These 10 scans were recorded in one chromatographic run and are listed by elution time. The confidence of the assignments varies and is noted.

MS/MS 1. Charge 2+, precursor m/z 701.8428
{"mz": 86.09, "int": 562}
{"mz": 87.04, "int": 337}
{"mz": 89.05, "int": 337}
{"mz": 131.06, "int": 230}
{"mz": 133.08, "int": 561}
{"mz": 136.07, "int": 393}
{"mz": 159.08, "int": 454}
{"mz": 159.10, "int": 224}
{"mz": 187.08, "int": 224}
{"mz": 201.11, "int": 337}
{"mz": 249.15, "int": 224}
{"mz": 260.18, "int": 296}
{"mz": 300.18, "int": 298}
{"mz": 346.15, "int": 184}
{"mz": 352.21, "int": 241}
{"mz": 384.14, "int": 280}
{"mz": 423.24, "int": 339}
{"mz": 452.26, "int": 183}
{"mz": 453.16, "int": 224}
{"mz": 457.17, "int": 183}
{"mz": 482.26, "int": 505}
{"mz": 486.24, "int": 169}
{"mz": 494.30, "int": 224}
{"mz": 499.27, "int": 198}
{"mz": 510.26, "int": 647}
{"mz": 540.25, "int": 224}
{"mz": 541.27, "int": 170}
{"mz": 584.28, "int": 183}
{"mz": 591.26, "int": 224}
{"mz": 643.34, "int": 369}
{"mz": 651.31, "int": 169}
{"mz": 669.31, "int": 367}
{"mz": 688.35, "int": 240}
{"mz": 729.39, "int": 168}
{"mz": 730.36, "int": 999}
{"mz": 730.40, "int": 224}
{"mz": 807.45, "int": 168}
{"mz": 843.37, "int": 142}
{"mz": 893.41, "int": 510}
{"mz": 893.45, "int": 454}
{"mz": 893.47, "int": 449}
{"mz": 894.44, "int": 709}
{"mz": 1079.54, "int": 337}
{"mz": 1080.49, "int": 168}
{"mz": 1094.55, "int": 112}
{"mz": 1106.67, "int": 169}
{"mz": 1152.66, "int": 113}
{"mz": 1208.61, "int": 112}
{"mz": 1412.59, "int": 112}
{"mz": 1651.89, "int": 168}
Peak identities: y2 +LK = 260.18, y3 +Y = 423.24, y5 +YG = 643.34, y6 +S = 730.36, y7 +Y = 893.45, y8 +W = 1079.54, y8^2 = 540.25, b4 = 510.26, immonium L/I = 86.09
Top candidate: [-17.0265]-QVLWYSYGYLK
Confidence: very likely, 90%
Mass error: -18.4 ppm; Cleavages seen: 6 of 10; Measured neutral mass: 1401.671 Da

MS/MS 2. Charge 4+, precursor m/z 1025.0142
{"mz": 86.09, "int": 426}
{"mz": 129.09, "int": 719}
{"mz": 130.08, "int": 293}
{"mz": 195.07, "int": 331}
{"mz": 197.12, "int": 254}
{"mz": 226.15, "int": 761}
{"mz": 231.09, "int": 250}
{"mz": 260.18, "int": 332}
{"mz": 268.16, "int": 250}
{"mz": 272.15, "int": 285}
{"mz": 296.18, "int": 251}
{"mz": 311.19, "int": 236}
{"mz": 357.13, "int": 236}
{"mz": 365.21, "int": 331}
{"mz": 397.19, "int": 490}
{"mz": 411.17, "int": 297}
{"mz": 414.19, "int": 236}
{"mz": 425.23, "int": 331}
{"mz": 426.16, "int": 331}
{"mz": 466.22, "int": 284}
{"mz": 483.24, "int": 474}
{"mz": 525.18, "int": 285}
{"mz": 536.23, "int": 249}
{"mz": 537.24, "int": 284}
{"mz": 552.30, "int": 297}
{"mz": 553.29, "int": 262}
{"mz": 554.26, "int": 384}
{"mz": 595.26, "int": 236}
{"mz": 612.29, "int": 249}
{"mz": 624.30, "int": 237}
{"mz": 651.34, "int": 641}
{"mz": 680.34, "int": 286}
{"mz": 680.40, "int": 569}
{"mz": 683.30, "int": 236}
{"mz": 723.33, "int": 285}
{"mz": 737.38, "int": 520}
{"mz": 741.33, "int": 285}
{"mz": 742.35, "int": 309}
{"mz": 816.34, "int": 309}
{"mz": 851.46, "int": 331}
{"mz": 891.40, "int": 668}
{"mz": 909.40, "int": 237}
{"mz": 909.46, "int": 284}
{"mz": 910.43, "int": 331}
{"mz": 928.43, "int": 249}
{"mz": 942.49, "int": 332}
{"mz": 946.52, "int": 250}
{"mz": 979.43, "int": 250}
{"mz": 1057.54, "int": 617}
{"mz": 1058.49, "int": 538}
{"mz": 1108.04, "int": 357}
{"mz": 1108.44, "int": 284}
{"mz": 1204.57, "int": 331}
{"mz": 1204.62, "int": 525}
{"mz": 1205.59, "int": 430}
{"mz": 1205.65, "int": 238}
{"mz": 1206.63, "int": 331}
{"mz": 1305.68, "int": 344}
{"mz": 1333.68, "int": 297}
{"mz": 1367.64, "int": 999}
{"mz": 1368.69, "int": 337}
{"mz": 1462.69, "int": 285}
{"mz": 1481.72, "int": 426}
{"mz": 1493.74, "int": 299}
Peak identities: y4 = 552.30, y5 +K = 680.40, y7 +FD = 942.49, y8 +D = 1057.54, y9 +F = 1204.57, y10 +Y = 1367.64, b5 = 612.29, b6 +E = 741.33, b8 +PA = 909.46, b10^2 +PV = 553.29, b11 +V = 1204.62, b12 +E = 1333.68, b13 +E = 1462.69, b4-H2O = 466.22, b5-NH3 = 595.26, b6-H2O = 723.33, b7-NH3^2 = 411.17, b8-H2O = 891.40, b21-NH3^2 = 1108.04, a2 = 231.09, a12 = 1305.68, internal APV = 268.16, internal DKYE = 536.23, internal FDKY = 554.26, internal PKQEPA = 651.34
Top candidate: EEPKQEPAPVVEEKPAVESGTIIASIYFDFDKYEIK isolated at M+1
Confidence: toss-up, 55%
Other contenders: EEPKQEPAPVVEEKPAIESGTIIASVYFDFDKYEIK isolated at M+1 - long shot, 30%
Measured neutral mass: 4096.028 Da (M+1 peak)

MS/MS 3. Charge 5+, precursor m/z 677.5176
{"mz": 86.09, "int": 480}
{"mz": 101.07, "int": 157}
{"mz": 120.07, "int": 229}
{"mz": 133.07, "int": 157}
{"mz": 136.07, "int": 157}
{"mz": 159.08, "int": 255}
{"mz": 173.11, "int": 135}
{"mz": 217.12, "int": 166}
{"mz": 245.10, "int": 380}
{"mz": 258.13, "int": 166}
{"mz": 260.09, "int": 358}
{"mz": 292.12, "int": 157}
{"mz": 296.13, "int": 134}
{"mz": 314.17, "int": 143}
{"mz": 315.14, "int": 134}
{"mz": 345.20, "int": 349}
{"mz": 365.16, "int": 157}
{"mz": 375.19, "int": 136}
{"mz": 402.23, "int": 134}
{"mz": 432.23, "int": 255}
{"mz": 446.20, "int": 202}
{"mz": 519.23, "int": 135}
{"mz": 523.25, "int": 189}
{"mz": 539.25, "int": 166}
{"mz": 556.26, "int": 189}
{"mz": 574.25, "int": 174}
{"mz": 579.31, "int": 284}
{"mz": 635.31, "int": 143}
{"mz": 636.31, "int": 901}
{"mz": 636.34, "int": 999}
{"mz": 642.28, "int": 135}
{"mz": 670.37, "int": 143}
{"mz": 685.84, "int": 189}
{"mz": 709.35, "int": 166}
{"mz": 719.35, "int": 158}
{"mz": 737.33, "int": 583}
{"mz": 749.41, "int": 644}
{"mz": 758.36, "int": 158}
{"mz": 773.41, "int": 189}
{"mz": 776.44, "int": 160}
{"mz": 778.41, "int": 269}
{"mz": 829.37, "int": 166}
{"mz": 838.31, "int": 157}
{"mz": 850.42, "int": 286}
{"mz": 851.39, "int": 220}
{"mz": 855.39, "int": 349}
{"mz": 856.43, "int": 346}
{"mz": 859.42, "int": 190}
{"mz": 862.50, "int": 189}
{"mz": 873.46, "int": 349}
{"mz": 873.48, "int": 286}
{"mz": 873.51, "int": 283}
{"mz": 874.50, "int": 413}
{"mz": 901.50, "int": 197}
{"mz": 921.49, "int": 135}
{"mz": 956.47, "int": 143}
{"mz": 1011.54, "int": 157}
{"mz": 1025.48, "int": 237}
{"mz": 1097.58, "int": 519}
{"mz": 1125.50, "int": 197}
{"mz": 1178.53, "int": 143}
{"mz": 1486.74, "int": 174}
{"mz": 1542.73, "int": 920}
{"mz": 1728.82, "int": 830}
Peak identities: y3^2 +IGR = 173.11, y4 +G = 402.23, y7 +FVQ = 776.44, y8 +P = 873.48, y10 +SH = 1097.58, y12^2 +C[+57.0215]I = 685.84, y15 +WGD = 1728.82, y16^2 +I = 921.49, b4 = 446.20, b5 +Q = 574.25, b6 +Y = 737.33, b7 +L = 850.42, b13 = 1542.73, y8-NH3 = 856.43, y17-NH3^2 = 956.47, b5-H2O = 556.26, b9-NH3 = 1125.50, internal FVQ = 375.19, internal FVQG = 432.23
Top candidate: MQVSQYLYENAQSIWGDC[+57.0215]ISHPFVQGIGR
Confidence: very likely, 85%
Other contenders: MQVSQYLYQNAQSIWGDC[+57.0215]ISHPFVQGIGR isolated at M+1 - long shot, 5%
Mass error: -10.2 ppm; Cleavages seen: 12 of 28; Taxon: Helicobacter pylori; Measured neutral mass: 3382.552 Da

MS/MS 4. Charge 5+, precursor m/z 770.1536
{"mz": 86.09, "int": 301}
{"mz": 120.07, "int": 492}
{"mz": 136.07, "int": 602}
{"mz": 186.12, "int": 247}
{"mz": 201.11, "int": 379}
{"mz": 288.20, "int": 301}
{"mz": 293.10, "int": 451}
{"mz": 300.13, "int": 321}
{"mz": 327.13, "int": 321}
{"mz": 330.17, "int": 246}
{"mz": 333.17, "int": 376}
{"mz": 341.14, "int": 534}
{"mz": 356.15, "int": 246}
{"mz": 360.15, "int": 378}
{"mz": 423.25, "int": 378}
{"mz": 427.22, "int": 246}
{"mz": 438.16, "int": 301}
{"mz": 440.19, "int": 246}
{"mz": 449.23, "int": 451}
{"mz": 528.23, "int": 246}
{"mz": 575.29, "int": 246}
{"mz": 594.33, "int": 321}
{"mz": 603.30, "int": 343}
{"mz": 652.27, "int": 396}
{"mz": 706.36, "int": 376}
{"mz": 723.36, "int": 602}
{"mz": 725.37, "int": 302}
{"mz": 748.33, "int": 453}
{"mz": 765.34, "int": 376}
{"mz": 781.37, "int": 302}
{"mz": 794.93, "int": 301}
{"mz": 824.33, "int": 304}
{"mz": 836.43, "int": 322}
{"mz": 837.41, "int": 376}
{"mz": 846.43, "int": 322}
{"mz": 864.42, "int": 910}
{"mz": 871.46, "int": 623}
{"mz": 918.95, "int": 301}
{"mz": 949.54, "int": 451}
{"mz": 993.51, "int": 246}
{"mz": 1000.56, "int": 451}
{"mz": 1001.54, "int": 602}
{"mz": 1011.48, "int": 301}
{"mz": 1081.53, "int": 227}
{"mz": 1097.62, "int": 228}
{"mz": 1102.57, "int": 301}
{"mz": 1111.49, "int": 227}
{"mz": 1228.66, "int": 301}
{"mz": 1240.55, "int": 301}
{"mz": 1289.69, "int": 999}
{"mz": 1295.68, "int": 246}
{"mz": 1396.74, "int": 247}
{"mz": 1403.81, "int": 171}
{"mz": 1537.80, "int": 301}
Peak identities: y4 = 594.33, y5 +E = 723.36, y6 +I = 836.43, y7 +L = 949.54, y10 +PEN = 1289.69, y13^2 +GQN = 794.93, y15^2 +M[+15.9949]T = 918.95, b7 = 765.34, b8 +V = 864.42, b9 +F = 1011.48, b11 +QT = 1240.55, y3-NH3 = 449.23, y5-NH3 = 706.36, b7-NH3 = 748.33, b8-H2O = 846.43, b9-H2O = 993.51, a1 = 86.09, internal GQN = 300.13, immonium Y = 136.07
Top candidate: IGVHDNEVFQTLYYEAMM[+15.9949]TGQNPENLIEQYRK
Confidence: likely, 75%
Other contenders: IGVHDNEVFQTLYYEAM[+15.9949]MTGQNPENLIEQYRK - long shot, 15%
Taxon: Helicobacter pylori; Measured neutral mass: 3845.732 Da

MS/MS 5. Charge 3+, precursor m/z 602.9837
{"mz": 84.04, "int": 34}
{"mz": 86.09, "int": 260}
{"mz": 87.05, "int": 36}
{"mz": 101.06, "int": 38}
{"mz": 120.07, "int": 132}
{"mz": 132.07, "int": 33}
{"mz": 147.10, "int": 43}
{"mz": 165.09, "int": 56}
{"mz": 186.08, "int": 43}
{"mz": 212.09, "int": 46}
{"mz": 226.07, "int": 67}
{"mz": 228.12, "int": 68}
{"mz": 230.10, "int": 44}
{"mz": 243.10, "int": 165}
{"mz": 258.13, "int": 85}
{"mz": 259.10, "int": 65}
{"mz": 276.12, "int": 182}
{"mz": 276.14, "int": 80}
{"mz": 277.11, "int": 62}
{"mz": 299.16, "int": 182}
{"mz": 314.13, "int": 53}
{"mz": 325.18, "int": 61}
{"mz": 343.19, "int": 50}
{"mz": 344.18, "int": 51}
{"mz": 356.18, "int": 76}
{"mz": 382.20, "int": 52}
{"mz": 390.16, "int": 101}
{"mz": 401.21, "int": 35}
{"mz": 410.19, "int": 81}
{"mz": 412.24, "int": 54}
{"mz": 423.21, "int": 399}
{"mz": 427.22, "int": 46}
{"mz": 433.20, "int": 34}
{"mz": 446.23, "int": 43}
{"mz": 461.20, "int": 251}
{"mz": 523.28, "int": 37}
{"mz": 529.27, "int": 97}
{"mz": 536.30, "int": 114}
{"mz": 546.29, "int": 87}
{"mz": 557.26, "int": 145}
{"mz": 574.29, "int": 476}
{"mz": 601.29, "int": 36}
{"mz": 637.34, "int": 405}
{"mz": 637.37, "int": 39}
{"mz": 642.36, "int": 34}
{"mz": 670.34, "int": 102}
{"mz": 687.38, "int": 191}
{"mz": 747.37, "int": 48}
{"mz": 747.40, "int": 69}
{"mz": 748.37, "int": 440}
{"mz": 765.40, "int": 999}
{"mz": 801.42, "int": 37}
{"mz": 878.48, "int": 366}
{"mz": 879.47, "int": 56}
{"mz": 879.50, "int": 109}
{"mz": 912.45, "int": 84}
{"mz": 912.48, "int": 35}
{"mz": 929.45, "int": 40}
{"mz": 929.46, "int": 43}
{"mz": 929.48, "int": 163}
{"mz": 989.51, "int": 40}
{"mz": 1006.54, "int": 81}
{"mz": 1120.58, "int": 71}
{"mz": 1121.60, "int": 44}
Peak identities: y7 = 765.40, y8 +L = 878.48, y10 +LE = 1120.58, b5 = 574.29, b6 +I = 687.38, b6^2 = 344.18, b8 +LE = 929.48, y7-H2O = 747.37, y7-NH3 = 748.37, y9-H2O = 989.51, b5-NH3 = 557.26, b6-NH3 = 670.34, b8-NH3 = 912.48, b10-H2O = 1121.60, a5 = 546.29, internal PES = 314.13, internal LPES = 427.22
Top candidate: KEQTSILELPESASFK
Confidence: very likely, 90%
Mass error: -6.5 ppm; Cleavages seen: 4 of 15; Taxon: Helicobacter pylori; Measured neutral mass: 1805.929 Da

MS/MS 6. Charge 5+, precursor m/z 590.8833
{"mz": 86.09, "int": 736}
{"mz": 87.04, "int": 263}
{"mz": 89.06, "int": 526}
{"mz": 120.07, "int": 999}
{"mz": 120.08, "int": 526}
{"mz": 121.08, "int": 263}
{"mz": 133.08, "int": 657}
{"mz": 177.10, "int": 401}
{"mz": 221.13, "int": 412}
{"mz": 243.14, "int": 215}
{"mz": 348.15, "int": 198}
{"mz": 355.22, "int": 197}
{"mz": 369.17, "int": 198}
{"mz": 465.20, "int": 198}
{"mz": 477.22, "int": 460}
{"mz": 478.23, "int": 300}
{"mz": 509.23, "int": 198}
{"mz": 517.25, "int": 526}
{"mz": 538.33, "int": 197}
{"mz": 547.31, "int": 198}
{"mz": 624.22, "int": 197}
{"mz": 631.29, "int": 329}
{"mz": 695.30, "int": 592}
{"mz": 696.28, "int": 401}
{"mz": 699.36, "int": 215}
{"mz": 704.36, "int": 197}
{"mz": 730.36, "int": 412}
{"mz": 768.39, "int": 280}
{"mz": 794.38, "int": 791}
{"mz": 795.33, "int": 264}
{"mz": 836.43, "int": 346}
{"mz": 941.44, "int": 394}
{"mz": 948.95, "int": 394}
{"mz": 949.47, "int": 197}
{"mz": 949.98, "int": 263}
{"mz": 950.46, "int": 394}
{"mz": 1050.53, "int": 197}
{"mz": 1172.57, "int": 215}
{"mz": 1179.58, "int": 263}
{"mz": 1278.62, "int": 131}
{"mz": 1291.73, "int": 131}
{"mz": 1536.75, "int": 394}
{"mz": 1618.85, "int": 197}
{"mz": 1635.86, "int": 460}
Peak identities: y5 = 477.22, y7 +AM[+15.9949] = 695.30, y7^2 = 348.15, y8 +V = 794.38, y9 +F = 941.44, b12 = 1291.73, b14^2 +DE = 768.39, b17^2 +VFD = 948.95, y13-H2O^2 = 699.36, internal PAAE = 369.17, immonium F = 120.08, y5+i = 478.23
Top candidate: IDKPAAEPDRVVDEVFDLFVAM[+15.9949]GASDK
Confidence: very likely, 90%
Mass error: -21.3 ppm; Cleavages seen: 7 of 26; Taxon: Helicobacter pylori; Measured neutral mass: 2949.380 Da

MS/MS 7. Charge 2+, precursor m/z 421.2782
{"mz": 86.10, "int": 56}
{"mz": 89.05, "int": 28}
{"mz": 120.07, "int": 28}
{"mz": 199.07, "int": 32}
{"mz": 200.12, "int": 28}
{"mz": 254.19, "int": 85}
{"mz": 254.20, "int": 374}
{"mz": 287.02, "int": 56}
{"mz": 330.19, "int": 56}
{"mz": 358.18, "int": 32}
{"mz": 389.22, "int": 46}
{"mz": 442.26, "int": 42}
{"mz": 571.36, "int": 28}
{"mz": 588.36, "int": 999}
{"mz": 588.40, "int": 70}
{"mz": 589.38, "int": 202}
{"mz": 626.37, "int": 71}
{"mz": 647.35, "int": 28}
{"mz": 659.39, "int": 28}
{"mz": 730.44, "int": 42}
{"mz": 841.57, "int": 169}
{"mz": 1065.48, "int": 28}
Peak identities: y5 = 588.40, y5-NH3 = 571.36, prec = 841.57, immonium L/I = 86.10
Top candidate: RPISKLK
Confidence: toss-up, 60%
Measured neutral mass: 840.542 Da

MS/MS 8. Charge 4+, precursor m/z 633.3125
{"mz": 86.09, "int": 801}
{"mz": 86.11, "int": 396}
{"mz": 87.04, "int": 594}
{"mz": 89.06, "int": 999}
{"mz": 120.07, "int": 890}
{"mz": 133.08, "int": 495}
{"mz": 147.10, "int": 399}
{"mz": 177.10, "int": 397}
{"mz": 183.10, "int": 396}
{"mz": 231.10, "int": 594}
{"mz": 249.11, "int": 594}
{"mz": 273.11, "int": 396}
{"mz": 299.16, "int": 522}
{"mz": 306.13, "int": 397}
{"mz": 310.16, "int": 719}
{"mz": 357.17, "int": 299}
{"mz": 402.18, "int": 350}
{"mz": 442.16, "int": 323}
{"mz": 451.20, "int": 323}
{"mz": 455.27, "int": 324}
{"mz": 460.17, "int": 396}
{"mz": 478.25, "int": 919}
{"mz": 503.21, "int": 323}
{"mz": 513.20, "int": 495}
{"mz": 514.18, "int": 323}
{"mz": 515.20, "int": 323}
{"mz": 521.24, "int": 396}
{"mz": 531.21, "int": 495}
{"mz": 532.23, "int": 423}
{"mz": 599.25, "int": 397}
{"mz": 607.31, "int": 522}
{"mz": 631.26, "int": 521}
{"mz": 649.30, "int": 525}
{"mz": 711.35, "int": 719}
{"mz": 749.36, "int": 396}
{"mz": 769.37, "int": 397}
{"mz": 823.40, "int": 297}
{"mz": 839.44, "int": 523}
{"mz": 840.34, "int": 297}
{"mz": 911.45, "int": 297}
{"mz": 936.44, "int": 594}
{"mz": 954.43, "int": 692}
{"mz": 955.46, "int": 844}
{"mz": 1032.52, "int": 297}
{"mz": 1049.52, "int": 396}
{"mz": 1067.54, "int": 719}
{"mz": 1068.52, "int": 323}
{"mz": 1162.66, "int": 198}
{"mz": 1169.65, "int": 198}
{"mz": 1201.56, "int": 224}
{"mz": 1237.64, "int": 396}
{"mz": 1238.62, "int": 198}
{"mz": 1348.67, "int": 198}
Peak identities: y6 = 711.35, y7 +Q = 839.44, y8 +D = 954.43, y9 +I = 1067.54, y11 +GI = 1237.64, y4-H2O = 478.25, y5-NH3 = 607.31, y12-NH3 = 1348.67, b4-H2O = 460.17, b5-H2O = 531.21, b6-NH3 = 631.26, b9-NH3 = 936.44, b10-NH3 = 1049.52, y11+i = 1238.62
Top candidate: EFNSAVFTGLVQGIIDQSQSVYK
Confidence: toss-up, 60%
Measured neutral mass: 2529.221 Da

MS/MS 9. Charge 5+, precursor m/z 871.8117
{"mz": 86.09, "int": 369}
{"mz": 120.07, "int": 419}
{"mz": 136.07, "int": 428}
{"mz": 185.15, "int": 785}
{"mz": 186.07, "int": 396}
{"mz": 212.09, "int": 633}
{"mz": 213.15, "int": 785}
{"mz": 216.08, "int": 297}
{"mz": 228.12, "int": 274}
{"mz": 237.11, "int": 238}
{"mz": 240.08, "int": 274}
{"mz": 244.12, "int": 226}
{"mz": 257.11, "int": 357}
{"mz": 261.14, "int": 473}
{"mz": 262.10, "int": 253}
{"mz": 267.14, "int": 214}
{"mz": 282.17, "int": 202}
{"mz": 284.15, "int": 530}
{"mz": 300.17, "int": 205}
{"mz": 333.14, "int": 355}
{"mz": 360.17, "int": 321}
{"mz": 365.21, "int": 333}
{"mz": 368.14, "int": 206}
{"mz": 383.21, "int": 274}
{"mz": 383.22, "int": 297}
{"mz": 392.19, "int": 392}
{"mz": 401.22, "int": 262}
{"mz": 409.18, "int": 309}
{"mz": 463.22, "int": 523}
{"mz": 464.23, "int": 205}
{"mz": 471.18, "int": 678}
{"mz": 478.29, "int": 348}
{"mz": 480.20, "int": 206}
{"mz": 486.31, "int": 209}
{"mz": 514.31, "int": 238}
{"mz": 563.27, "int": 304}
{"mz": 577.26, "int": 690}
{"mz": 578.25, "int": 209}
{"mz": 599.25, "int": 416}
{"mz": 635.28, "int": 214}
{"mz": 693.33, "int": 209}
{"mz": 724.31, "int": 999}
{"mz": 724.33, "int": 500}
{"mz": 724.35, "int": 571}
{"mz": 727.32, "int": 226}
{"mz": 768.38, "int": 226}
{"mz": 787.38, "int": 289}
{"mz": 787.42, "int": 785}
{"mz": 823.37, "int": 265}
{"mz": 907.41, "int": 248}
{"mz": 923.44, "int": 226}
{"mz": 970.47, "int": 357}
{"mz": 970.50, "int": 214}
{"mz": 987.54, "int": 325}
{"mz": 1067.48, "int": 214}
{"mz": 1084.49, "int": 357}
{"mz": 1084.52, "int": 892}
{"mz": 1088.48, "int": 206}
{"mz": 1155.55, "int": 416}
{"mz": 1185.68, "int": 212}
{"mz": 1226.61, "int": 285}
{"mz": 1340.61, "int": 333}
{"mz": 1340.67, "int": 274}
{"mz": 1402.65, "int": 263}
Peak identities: y2 +NK = 261.14, y3 +M = 392.19, y4 +A = 463.22, y5 +N = 577.26, y6 +F = 724.35, y8 +VF = 970.47, y9 +N = 1084.52, y10 +A = 1155.55, y11 +A = 1226.61, y12 +N = 1340.67, b4 = 401.22, b5 +I = 514.31, y2-NH3 = 244.12, y9-NH3 = 1067.48, y16-NH3^2 = 907.41, b3-H2O = 282.17, b4-H2O = 383.22, internal FFN = 409.18, internal PNMQQ = 599.25, y4+i = 464.23
Top candidate: VLSTIGSQTNYGTNTNFPNMQQQLTYLNAANVFFNAMNK
Confidence: very likely, 90%
Mass error: -13.0 ppm; Cleavages seen: 12 of 38; Measured neutral mass: 4354.022 Da

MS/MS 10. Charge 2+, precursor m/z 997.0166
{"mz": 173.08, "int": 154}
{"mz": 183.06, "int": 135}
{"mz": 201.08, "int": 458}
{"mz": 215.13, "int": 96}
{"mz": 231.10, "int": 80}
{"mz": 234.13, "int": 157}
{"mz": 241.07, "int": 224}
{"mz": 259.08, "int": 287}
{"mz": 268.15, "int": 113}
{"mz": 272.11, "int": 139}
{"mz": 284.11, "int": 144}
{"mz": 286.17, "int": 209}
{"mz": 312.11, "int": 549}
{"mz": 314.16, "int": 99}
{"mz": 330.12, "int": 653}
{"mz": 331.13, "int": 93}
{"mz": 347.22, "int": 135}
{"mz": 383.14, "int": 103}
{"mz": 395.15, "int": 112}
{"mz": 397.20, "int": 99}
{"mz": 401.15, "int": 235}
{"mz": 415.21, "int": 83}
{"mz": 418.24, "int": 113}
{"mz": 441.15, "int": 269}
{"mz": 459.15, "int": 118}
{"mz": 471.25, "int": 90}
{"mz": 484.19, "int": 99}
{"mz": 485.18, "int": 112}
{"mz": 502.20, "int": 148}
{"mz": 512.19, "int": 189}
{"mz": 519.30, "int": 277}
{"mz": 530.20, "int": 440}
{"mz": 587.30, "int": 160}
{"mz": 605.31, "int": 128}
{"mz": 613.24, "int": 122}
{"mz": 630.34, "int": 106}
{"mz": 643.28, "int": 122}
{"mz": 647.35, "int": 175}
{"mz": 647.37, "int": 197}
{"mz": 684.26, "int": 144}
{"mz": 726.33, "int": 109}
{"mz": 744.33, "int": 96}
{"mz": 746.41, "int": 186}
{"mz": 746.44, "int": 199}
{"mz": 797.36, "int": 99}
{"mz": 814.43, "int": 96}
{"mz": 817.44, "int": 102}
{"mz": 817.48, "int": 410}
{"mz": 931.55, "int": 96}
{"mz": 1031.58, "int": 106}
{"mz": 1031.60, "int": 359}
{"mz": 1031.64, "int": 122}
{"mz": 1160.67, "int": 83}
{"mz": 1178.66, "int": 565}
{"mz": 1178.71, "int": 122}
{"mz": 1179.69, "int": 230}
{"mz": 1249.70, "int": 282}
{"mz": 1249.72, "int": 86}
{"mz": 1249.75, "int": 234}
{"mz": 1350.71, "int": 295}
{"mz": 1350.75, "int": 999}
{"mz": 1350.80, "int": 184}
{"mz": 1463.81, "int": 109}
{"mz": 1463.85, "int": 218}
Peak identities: y2 +SK = 234.13, y3 +L = 347.22, y4 +A = 418.24, y5 +T = 519.30, y9 = 931.55, y11 +FT = 1179.69, y14 +VNA = 1463.81, b2 +EA = 201.08, b3 +E = 330.12, b4 +E = 459.15, b5 +A = 530.20, y6-H2O = 630.34, b3-H2O = 312.11, b4-H2O = 441.15, b5-H2O = 512.19, b8-NH3 = 797.36, a2 = 173.08, a5 = 502.20, internal TLA = 286.17, internal AEEA = 401.15, internal ETAL = 415.21
Top candidate: EAEEAVNAFTLAVETALSK
Confidence: very likely, 90%
Mass error: +6.8 ppm; Cleavages seen: 10 of 18; Taxon: Helicobacter pylori; Measured neutral mass: 1992.019 Da

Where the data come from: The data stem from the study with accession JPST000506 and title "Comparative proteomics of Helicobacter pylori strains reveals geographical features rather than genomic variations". Sample details: organism: Helicobacter pylori. Protein digestion was performed with trypsin.